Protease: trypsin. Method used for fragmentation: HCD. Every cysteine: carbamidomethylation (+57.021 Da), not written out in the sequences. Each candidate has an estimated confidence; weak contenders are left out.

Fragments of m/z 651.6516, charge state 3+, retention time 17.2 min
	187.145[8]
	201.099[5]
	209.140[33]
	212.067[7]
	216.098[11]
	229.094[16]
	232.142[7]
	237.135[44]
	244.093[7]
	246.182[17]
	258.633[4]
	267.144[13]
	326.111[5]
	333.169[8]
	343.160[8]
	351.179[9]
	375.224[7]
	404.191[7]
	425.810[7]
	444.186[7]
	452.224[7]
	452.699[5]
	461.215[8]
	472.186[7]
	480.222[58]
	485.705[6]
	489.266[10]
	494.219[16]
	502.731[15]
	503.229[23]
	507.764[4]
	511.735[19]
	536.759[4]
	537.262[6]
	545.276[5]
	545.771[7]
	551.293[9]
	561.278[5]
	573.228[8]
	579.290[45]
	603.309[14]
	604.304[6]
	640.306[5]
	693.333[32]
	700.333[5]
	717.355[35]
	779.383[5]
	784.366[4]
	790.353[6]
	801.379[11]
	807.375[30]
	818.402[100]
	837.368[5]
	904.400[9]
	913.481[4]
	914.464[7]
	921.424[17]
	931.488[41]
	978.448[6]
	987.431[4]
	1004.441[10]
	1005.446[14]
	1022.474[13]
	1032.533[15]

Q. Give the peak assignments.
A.
mz,ion
201.10,internal NN-CO
209.14,a2
216.10,internal NT
229.09,internal NN
237.14,b2
244.09,internal NE
246.18,y2
333.17,b3-H2O
343.16,internal VNE
351.18,b3
375.22,y3
404.19,b7++
444.19,internal NNNT
452.22,a4
452.70,b8-NH3++
461.22,b8++
480.22,b4
489.27,y4
502.73,b9-H2O++
503.23,b9-NH3++
507.76,y9-H2O++
511.74,b9++
551.29,a5
561.28,b5-H2O
579.29,b5
603.31,y5
693.33,b6
700.33,y6-NH3
717.36,y6
779.38,a7
790.35,b7-NH3
801.38,y7-NH3
807.38,b7
818.40,y7
904.40,b8-NH3
913.48,y8-H2O
914.46,y8-NH3
921.42,b8
931.49,y8
1005.45,b9-NH3
1022.47,b9
1032.53,y9

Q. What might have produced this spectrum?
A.
  HVNEVNNNTLTNNNEVK	99%

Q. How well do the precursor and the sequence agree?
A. Theoretical m/z = 651.6522, thus error = -0.9 ppm.